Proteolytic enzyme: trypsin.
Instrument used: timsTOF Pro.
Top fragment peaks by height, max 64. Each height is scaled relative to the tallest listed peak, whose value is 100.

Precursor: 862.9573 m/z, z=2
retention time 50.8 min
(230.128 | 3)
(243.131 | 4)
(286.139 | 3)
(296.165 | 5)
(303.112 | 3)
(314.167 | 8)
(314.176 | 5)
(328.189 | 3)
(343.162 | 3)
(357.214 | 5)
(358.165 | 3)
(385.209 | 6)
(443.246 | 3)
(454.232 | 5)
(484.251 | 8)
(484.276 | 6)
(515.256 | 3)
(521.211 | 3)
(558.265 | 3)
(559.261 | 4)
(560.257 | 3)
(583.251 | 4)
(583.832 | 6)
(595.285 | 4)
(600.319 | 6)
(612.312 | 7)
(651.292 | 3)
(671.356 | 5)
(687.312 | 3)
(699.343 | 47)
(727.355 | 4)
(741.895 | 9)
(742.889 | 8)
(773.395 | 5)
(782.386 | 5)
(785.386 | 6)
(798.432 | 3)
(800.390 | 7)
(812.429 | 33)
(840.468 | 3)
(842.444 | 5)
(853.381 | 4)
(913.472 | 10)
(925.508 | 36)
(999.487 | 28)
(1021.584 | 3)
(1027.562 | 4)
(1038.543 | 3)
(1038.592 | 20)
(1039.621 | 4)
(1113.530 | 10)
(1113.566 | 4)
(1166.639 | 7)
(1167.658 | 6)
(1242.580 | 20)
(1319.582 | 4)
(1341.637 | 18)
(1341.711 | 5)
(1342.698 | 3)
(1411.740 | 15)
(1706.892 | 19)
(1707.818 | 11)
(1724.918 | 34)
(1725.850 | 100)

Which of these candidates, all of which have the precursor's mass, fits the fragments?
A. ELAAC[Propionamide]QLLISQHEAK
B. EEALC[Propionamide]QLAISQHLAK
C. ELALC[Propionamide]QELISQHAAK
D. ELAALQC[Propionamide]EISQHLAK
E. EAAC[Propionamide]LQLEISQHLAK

ELAAC[Propionamide]QLLISQHEAK, option A. Matches among the b and y ions: 18 for A, 1 for B, 5 for C, 8 for D and 8 for E.

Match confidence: 99%
Labelled peaks: 243.13 b2, 296.17 b3-H2O, 314.17 b3, 357.21 a4, 385.21 b4, 484.25 y4, 559.26 b5, 583.83 y10 2+, 595.29 y5-NH3, 612.31 y5, 687.31 b6, 699.34 y6, 741.90 y13 2+, 782.39 b7-H2O, 798.43 y14 2+, 800.39 b7, 812.43 y7, 913.47 b8, 925.51 y8, 1021.58 y9-NH3, 1038.59 y9, 1166.64 y10, 1411.74 y12